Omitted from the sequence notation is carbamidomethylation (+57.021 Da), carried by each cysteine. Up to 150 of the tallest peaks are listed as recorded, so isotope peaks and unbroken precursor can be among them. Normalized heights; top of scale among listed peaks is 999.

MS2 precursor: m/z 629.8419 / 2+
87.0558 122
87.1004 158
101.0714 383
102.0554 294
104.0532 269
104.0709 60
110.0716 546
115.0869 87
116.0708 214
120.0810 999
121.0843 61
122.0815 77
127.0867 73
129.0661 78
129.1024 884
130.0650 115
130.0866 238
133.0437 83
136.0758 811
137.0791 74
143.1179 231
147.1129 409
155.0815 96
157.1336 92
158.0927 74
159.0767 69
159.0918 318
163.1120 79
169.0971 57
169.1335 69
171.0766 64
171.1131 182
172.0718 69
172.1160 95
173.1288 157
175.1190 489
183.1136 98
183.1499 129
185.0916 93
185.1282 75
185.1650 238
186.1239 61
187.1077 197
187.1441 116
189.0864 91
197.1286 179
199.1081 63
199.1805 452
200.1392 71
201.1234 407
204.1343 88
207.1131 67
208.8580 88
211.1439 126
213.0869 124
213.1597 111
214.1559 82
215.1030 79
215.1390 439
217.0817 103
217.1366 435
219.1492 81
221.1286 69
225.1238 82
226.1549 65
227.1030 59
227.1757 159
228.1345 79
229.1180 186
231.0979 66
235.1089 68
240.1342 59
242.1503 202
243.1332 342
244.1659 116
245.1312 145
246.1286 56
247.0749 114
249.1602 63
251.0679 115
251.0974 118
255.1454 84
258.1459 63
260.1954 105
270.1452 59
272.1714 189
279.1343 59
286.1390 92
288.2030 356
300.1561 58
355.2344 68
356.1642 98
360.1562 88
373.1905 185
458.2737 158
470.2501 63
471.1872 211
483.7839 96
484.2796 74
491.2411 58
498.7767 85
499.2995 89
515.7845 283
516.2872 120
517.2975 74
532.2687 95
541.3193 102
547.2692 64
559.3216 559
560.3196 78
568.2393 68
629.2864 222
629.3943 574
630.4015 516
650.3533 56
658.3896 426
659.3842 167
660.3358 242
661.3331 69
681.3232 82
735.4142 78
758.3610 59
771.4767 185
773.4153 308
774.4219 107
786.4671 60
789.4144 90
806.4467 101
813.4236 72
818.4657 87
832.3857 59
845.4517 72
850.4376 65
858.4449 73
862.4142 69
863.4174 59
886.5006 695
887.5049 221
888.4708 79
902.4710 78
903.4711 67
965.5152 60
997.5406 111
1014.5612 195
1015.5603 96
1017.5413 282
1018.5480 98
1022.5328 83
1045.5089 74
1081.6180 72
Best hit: MLQLLQEDLR, probability 99%
Chemical formula: C54H95N15O17S | Monoisotopic mass: 1257.6751 Da | Precursor mass error: -4.7 ppm | Explained intensity: 20% | Bonds covered: 7 of 9 | Residues the ladder does not order: M1-L2, E7-D8
Peaks accounted for:
Imm-Q: 101.07
Imm-E: 102.06
Imm-M: 104.05
y1-NH3: 158.09
y1: 175.12
a2: 217.14
b2: 245.13
y2: 288.20
b3-NH3: 356.16
b3: 373.19
y8-H2O(2+): 498.78
y4: 532.27
y5: 660.34
y5+i: 661.33
y6: 773.42
y6+i: 774.42
y7: 886.50
y7+i: 887.50
y8-NH3: 997.54
y8: 1014.56
y8+i: 1015.56

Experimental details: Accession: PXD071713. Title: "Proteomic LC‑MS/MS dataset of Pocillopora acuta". The specimen is from Pocillopora acuta. Conditions of this sample: material: whole larvae (pool of 10); time: stage 4 settler. The sample was digested using trypsin. The instrument was Q Exactive HF, and the fragmentation method was HCD.